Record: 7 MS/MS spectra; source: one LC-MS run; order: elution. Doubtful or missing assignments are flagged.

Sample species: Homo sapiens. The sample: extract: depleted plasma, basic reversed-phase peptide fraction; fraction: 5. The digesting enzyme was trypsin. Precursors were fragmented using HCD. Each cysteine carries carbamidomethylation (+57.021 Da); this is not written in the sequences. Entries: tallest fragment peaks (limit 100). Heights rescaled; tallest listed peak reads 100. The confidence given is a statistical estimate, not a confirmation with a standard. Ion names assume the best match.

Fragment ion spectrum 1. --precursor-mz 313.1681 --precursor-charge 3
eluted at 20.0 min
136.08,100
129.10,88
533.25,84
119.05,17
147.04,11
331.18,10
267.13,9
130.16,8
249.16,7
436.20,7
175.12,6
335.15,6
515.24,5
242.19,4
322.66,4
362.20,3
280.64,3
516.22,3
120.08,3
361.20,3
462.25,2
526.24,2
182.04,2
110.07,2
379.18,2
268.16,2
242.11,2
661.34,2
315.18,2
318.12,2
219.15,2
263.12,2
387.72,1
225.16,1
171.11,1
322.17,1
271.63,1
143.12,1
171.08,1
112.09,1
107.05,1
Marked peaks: imm(Y) = 136.08, y(4) = 533.25, y(5)++ = 331.18, y(4)++ = 267.13, a(2) = 249.16, y(3) = 436.20, y(1) = 175.12, y(2) = 335.15, y(4)-H2O = 515.24, internal IK = 242.19, y(5)-NH3++ = 322.66, y(4)-NH3 = 516.22, y(5) = 661.34, y(2)-NH3 = 318.12, y(6)++ = 387.72, y(5)-H2O++ = 322.17, imm(R-NH3) = 112.09
Peptide: YIKPTCR (almost certain)
Precursor error: -2.8 ppm; Intensity explained: 61%

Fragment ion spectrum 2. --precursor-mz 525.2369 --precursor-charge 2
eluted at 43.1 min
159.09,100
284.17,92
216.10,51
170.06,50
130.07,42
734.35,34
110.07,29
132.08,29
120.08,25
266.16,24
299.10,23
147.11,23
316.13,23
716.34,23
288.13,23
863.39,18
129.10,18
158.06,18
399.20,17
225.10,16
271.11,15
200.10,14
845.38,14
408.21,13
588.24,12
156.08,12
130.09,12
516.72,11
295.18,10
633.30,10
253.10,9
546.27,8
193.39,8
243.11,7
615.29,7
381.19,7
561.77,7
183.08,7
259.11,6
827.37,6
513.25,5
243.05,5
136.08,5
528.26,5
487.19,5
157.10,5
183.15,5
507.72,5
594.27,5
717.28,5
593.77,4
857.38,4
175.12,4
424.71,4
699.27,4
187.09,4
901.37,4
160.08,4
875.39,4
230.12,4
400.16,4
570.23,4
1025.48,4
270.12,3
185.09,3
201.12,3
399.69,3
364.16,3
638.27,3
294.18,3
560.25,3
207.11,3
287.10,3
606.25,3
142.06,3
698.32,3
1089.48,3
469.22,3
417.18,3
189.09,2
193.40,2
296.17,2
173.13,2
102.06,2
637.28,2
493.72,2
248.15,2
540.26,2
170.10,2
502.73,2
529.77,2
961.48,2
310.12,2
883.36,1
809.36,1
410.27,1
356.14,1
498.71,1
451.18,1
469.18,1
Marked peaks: imm(W) = 159.09, y(2) = 284.17, y(6) = 734.35, imm(H) = 110.07, imm(F) = 120.08, y(2)-H2O = 266.16, y(1) = 147.11, b(2) = 316.13, y(6)-H2O = 716.34, a(2) = 288.13, y(7) = 863.39, y(1)-H2O = 129.10, y(3) = 399.20, y(7)-H2O = 845.38, y(1)-NH3 = 130.09, precursor-NH3++ = 516.72, y(5) = 633.30, y(4) = 546.27, y(5)-H2O = 615.29, y(3)-H2O = 381.19, y(4)-H2O = 528.26, internal SFN(+0.98)H = 487.19, b(3) = 417.18, internal TS = 189.09, imm(E) = 102.06, internal TSFN(+0.98) = 451.18
Peptide: WETSFN(+0.98)HK (almost certain)
Precursor error: -2.1 ppm; Intensity explained: 50%

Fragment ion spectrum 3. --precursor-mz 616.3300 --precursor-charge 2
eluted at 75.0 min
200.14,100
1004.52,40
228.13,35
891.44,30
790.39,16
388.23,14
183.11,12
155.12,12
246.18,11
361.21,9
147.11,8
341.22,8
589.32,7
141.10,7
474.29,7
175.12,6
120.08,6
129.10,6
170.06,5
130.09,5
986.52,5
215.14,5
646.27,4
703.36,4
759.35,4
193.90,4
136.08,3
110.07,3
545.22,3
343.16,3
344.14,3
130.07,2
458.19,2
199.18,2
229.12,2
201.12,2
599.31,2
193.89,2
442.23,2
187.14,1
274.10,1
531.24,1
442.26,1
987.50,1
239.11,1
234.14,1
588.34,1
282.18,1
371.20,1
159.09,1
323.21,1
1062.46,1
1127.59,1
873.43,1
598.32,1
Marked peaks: a(2) = 200.14, y(9) = 1004.52, b(2) = 228.13, y(8) = 891.44, y(7) = 790.39, y(2) = 246.18, y(3) = 361.21, y(1) = 147.11, b(3) = 341.22, y(5) = 589.32, y(4) = 474.29, y(1)-H2O = 129.10, y(1)-NH3 = 130.09, y(9)-H2O = 986.52, internal LT = 215.14, y(6) = 703.36, internal NN(+0.98)I = 343.16, internal N(+0.98)ID = 344.14, internal NN(+0.98)ID = 458.19, internal N(+0.98)I = 229.12, internal N(+0.98)I-CO = 201.12, internal LT-CO = 187.14, b(4) = 442.26, y(9)-NH3 = 987.50, b(3)-H2O = 323.21, y(8)-H2O = 873.43
Peptide: NILTSNN(+0.98)IDVK (more likely than not); NILTSN(+0.98)NIDVK (less likely)

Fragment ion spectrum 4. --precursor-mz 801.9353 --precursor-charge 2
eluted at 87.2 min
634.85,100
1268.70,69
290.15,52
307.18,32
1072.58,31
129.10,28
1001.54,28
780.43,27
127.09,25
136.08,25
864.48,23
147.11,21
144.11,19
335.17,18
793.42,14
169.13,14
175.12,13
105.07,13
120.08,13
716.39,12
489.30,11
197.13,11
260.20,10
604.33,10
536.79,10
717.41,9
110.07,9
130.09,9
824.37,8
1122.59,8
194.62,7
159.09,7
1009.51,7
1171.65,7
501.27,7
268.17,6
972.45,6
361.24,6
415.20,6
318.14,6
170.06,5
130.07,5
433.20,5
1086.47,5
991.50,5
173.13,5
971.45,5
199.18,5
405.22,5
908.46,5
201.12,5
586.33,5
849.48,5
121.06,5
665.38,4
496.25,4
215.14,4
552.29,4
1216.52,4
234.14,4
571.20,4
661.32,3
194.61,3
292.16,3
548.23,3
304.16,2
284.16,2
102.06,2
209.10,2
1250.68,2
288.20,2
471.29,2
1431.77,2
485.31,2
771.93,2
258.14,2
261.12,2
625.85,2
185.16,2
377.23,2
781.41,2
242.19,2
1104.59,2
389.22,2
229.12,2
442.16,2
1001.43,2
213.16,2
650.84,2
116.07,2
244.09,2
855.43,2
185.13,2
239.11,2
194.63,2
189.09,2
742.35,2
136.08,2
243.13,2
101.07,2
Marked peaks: y(11)++ = 634.85, y(11) = 1268.70, a(2) = 307.18, y(9) = 1072.58, y(1)-H2O = 129.10, y(8) = 1001.54, imm(Y) = 136.08, y(7) = 864.48, y(1) = 147.11, a(1) = 144.11, b(2) = 335.17, precursor-NH3++ = 793.42, internal PV-CO = 169.13, imm(F) = 120.08, y(12)++ = 716.39, y(4) = 489.30, internal PV = 197.13, y(2) = 260.20, y(5) = 604.33, y(9)++ = 536.79, y(6) = 717.41, imm(H) = 110.07, y(1)-NH3 = 130.09, y(10) = 1171.65, y(8)++ = 501.27, internal PVA = 268.17, y(3) = 361.24, b(3)-NH3 = 415.20, b(2)-NH3 = 318.14, internal PVAH = 405.22, internal ID-CO = 201.12, y(10)++ = 586.33, internal PVAHFI = 665.38, internal TL = 215.14, internal PVAHF = 552.29, internal AH = 209.10, y(11)-H2O = 1250.68, y(4)-H2O = 471.29, y(12) = 1431.77, internal YP = 261.12, y(11)-H2O++ = 625.85, y(2)-H2O = 242.19, internal ID = 229.12, internal DQ = 244.09, imm(Q) = 101.07
Peptide: (+43.01)-KYPVAHFIDQTLK (highly likely); K(+43.01)YPVAHFIDQTLK (less likely)
Precursor error: -0.3 ppm; Intensity explained: 67%

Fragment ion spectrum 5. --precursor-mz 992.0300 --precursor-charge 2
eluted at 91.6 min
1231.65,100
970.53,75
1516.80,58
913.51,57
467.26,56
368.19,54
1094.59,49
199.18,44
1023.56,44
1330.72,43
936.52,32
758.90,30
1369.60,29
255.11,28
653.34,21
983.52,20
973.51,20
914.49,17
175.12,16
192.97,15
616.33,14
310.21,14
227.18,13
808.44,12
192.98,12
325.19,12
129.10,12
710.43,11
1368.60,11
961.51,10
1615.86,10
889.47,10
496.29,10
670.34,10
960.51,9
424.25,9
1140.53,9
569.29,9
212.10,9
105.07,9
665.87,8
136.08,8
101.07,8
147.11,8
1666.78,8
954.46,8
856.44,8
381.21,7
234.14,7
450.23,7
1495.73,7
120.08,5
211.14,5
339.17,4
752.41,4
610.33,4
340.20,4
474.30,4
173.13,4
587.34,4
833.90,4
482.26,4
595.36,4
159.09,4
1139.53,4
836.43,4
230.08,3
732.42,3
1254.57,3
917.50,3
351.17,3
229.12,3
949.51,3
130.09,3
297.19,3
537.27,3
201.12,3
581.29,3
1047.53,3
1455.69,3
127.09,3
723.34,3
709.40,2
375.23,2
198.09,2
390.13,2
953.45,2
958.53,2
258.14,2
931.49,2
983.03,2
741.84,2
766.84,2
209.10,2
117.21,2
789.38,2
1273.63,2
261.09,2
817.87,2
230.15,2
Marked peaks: y(11) = 1231.65, y(13) = 1516.80, y(16)++ = 913.51, b(4) = 467.26, b(3) = 368.19, y(10) = 1094.59, y(9) = 1023.56, y(12) = 1330.72, y(8) = 936.52, y(13)++ = 758.90, b(2) = 255.11, b(5) = 653.34, precursor-NH3++ = 983.52, y(1) = 175.12, y(11)++ = 616.33, internal PLV = 310.21, y(14)++ = 808.44, y(6) = 710.43, b(8) isotope = 961.51, y(14) = 1615.86, b(7) = 889.47, internal PLVW = 496.29, b(8) = 960.51, y(12)++ = 665.87, b(4)-NH3 = 450.23, internal PL = 211.14, b(6) = 752.41, a(3) = 340.20, y(4) = 474.30, internal VT-CO = 173.13, internal PLVWV = 595.36, imm(W) = 159.09, internal PLVWVH = 732.42, b(3)-NH3 = 351.17, internal VT = 201.12, b(9) = 1047.53, y(3) = 375.23, precursor-H2O++ = 983.03, internal HA = 209.10, b(11) = 1273.63
Peptide: (+43.01)-NPLVWVHASPEHVVVTR (almost certain)
Precursor error: -1.6 ppm; Intensity explained: 62%

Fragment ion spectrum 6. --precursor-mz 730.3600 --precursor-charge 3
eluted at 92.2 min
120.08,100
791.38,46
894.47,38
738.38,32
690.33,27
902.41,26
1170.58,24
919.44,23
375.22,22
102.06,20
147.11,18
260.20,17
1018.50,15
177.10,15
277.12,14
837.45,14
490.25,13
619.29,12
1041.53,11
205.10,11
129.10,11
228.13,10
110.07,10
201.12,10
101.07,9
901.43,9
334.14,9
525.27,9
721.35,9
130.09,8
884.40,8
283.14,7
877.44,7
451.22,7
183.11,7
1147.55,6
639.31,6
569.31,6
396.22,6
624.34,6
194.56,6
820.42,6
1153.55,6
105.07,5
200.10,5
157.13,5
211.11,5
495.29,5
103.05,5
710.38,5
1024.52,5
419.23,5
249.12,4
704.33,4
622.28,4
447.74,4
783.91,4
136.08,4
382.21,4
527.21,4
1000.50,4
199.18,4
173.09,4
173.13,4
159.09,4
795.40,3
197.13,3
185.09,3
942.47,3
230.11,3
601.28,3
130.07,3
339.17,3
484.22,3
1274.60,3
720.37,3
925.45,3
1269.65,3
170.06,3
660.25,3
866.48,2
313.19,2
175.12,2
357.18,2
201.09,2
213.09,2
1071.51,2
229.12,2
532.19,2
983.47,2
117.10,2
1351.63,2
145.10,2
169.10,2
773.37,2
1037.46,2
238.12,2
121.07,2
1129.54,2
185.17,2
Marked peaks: imm(F) = 120.08, y(7) = 791.38, b(9) = 894.47, b(7) = 738.38, y(6) = 690.33, y(8)-NH3 = 902.41, b(11) = 1170.58, y(8) = 919.44, y(3) = 375.22, imm(E) = 102.06, y(1) = 147.11, y(2) = 260.20, y(9) = 1018.50, internal GF-CO = 177.10, internal FE = 277.12, b(8) = 837.45, y(4) = 490.25, y(5) = 619.29, b(10) = 1041.53, internal GF = 205.10, y(1)-H2O = 129.10, internal NL = 228.13, internal EV-CO = 201.12, imm(Q) = 101.07, y(8)-H2O = 901.43, internal GFE = 334.14, internal PANLE = 525.27, b(7)-NH3 = 721.35, y(1)-NH3 = 130.09, internal PAN = 283.14, b(9)-NH3 = 877.44, y(8)-H2O++ = 451.22, y(10) = 1147.55, internal PANLEN = 639.31, internal PANL = 396.22, b(6) = 624.34, b(8)-NH3 = 820.42, b(11)-NH3 = 1153.55, internal EV-H2O = 211.11, b(5) = 495.29, a(7) = 710.38, b(10)-NH3 = 1024.52, internal FE-CO = 249.12, b(4) = 382.21, y(9)-H2O = 1000.50, internal TA = 173.09, b(2) = 197.13, internal QT = 230.11, y(5)-H2O = 601.28, internal NLE-H2O = 339.17, b(7)-H2O = 720.37, b(12) = 1269.65, a(9) = 866.48, internal NLE = 357.18, internal AE = 201.09, internal EV = 229.12, y(12) = 1351.63, internal TA-CO = 145.10, internal PA = 169.10, y(7)-H2O = 773.37, y(10)-H2O = 1129.54
Peptide: VPANLENVGFEVQTAEDDLK picked at isotope +1 (highly likely)
Intensity explained: 83%

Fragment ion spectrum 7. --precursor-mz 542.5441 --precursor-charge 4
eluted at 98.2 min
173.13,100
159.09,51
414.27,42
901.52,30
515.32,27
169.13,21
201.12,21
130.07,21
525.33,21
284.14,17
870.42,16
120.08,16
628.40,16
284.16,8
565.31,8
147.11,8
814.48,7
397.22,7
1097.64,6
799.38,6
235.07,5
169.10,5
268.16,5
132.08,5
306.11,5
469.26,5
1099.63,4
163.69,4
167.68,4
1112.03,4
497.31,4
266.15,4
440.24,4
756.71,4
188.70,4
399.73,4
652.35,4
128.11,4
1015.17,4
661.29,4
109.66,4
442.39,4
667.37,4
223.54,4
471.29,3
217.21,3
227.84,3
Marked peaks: a(2) = 173.13, imm(W) = 159.09, y(4) = 414.27, y(8) = 901.52, y(5) = 515.32, b(2) = 201.12, internal PW = 284.14, y(6) = 628.40, internal PVS = 284.16, internal PAPWL = 565.31, y(1) = 147.11, y(7) = 814.48, internal PWL = 397.22, y(10) = 1097.64, internal SM(+15.99) = 235.07, internal PA = 169.10, internal APV = 268.16, internal SM(+15.99)A = 306.11, y(5)-H2O = 497.31, internal PAP = 266.15, b(6) = 652.35
Peptide: SLPAPWLSM(+15.99)APVSWITPGLK (highly likely)
Precursor error: -3.4 ppm; Intensity explained: 68%